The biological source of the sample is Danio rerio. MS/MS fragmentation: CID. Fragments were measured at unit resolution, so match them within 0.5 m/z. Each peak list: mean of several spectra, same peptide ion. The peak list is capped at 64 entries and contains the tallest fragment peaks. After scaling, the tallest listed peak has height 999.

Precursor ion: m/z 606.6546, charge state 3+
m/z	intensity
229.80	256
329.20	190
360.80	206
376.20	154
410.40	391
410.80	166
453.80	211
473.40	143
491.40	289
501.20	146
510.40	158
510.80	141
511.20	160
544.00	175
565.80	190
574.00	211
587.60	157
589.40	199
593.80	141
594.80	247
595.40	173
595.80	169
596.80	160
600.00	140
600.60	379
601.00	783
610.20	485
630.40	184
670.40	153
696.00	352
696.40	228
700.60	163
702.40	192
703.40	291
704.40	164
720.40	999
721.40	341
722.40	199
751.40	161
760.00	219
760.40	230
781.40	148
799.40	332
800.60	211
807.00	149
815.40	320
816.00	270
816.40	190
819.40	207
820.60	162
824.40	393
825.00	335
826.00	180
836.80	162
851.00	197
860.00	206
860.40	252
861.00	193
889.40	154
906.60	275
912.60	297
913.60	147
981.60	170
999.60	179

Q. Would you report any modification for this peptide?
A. Nope.

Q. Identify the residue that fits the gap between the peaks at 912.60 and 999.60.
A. The spacing comes out at 87.00. That corresponds to serine (S), residue mass 87.03.

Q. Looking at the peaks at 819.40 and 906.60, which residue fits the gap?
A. They sit 87.20 apart, and that matches serine (S) (residue mass 87.03).

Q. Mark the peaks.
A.
  376.20 y3+
  491.40 y4+
  720.40 y6+
  360.80 y6++
  819.40 y7+
  906.60 y8+
  453.80 y8++
  510.40 y9++
  696.00 y12++
  760.00 y13++
  824.40 y14++
  860.00 y15++
  670.40 b6+
  799.40 b7+
  912.60 b8+
  999.60 b9+
  836.80 b15++
  473.40 y4-H2O+
  589.40 y5-NH3+
  702.40 y6-H2O+
  703.40 y6-NH3+
  981.60 b9-H2O+
  410.40 y7++ or b4-H2O+
  601.00 precursor-H2O+++
  704.40 y6-NH3+ isotope
  721.40 y6+ isotope
  800.60 b7+ isotope
  913.60 b8+ isotope

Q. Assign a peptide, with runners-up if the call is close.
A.
#1 VAEKLEELSVNDDKTK (very strong)

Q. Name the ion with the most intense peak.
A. The peak at m/z 720.40 is y6+: the last 6 residues (NDDKTK), charge 1+.

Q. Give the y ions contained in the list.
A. y3, y4, y6, y7, y8, y9, y12, y13, y14 and y15.